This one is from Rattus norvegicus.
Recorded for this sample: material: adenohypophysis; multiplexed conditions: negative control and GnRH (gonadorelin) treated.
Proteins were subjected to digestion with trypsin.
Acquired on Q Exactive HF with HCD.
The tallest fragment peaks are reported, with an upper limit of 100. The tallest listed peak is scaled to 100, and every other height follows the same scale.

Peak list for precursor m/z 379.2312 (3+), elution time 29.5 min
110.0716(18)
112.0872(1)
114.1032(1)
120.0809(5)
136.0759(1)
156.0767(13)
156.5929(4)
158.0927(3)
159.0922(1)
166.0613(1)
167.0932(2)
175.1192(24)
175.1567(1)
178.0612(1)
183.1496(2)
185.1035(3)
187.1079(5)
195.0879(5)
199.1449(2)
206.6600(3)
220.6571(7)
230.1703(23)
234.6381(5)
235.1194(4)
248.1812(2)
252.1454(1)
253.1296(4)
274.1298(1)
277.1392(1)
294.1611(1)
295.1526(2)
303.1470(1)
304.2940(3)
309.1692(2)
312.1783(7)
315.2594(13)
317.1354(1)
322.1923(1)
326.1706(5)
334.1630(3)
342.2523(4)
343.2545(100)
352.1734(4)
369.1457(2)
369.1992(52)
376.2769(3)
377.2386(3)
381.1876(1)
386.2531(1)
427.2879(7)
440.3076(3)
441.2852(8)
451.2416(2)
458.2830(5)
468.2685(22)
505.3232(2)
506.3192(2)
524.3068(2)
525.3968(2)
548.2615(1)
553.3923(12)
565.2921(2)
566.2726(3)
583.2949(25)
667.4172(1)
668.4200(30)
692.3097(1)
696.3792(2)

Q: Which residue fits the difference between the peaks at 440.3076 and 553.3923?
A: Observed difference: 113.0847. Matching residue: leucine or isoleucine (L/I). Residue mass: 113.0841.

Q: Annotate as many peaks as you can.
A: {"imm(H)": 110.0716, "imm(R-17)": 112.0872, "y(2)^2": 156.5929, "y(1)-17": 158.0927, "int. GH-28": 167.0932, "y(1)": 175.1192, "y(3)^2": 185.1035, "int. GH": 195.0879, "whole tag": 230.1703, "y(4)^2": 234.6381, "y(2)-17": 295.1526, "y(2)": 312.1783, "a(1)": 315.2594, "int. PLD": 326.1706, "b(1)": 343.2545, "y(3)-17": 352.1734, "y(3)": 369.1992, "b(2)": 440.3076, "y(4)-17": 451.2416, "y(4)": 468.2685, "a(3)": 525.3968, "b(3)": 553.3923, "y(5)-17": 566.2726, "y(5)": 583.2949, "b(4)": 668.4200, "y(6)": 696.3792}

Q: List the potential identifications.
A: [TMT6plex]-IPLDVGHR [near certain]

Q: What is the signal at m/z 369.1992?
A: m/z 369.1992 is labelled y(3), which refers to the last 3 residues (GHR), charge 1+.

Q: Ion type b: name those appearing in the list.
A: b1, b2, b3 and b4.

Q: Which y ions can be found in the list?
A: y1, y2, y3, y4, y5 and y6.

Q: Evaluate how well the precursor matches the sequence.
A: From the calculated m/z, 379.2310, an error of +0.5 ppm follows.